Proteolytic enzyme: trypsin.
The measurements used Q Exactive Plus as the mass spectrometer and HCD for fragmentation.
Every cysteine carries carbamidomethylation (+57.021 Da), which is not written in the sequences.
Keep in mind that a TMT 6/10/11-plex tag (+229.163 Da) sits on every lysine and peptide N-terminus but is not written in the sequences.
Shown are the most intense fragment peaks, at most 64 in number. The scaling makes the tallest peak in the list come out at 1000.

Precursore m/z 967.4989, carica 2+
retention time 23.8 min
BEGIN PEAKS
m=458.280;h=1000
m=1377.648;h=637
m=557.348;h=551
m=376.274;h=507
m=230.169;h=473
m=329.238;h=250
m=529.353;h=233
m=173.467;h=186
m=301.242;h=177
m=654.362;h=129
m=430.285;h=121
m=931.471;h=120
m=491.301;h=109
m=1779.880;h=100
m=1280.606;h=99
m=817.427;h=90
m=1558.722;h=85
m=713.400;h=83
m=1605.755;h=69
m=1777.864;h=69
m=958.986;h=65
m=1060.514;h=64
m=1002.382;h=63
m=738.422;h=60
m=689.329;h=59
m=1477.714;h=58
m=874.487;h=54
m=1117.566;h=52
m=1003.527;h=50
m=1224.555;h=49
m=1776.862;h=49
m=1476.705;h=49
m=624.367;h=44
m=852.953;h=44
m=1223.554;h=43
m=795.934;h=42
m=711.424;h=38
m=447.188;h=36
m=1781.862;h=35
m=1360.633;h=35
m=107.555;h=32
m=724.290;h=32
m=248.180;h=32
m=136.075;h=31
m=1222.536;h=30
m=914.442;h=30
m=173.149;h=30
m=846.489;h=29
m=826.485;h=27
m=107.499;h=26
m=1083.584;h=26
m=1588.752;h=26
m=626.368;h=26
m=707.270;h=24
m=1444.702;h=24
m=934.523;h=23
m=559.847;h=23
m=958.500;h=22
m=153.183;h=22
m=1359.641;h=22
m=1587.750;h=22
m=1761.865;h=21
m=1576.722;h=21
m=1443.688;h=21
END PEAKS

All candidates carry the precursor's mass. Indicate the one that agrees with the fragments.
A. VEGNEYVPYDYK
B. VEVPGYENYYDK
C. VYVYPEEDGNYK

The answer is B.

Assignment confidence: 0.99
Ions assigned: 136.075 immonium Y, 230.169 cleaved tag, 301.242 a1, 329.238 b1, 376.274 y1, 430.285 a2, 447.188 PGYE internal, 458.280 b2, 491.301 y2, 529.353 a3, 557.348 b3, 654.362 y3, 689.329 y9 2+, 711.424 b5, 724.290 PGYENY internal, 817.427 y4, 846.489 a6, 874.487 b6, 914.442 y5-NH3, 931.471 y5, 958.500 precursor-H2O 2+, 958.986 precursor-NH3 2+, 1003.527 b7, 1060.514 y6, 1117.566 b8, 1280.606 y8, 1359.641 y9-H2O, 1360.633 y9-NH3, 1377.648 y9, 1443.688 b10, 1444.702 b10 isotope, 1476.705 y10, 1477.714 y10 isotope, 1558.722 b11, 1587.750 y11-H2O, 1588.752 y11-H2O isotope, 1605.755 y11